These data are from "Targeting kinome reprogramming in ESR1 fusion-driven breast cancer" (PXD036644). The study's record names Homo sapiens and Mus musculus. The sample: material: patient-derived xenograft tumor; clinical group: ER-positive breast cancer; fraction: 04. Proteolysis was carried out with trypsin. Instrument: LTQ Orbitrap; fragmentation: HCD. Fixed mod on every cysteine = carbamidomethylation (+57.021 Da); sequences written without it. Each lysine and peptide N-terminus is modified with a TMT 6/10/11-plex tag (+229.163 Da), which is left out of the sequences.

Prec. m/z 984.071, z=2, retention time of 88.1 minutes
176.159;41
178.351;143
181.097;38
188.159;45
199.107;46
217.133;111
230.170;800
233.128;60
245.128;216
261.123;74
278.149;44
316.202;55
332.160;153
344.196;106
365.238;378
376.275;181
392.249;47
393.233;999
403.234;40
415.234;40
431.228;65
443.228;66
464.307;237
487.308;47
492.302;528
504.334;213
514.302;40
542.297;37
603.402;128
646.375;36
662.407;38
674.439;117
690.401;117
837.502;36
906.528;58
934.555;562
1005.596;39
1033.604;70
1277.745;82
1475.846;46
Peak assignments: internal PT-H2O at 181.10; internal PT at 199.11; internal PF-CO at 217.13; tag ion at 230.17; internal PY-CO at 233.13; internal PF at 245.13; internal PY at 261.12; internal PYA at 332.16; internal PFV at 344.20; a1 at 365.24; y1 at 376.28; b1 at 393.23; internal VPYA at 431.23; internal PTPF at 443.23; a2 at 464.31; y2-NH3 at 487.31; b2 at 492.30; y2 at 504.33; internal PTPFV at 542.30; y3 at 603.40; a4 at 662.41; y4 at 674.44; b4 at 690.40; y5 at 837.50; y6 at 934.56; y9 at 1277.75; y11 at 1475.85
Ranking:
1. YVPTPFVPYAVQK - secure
Chemical formula: C91[13C]8H149N17[15N]2O22
Calculated mass: 1966.1334 Da
Share of listed intensity explained: 89%
Neutral mass: 1966.127 Da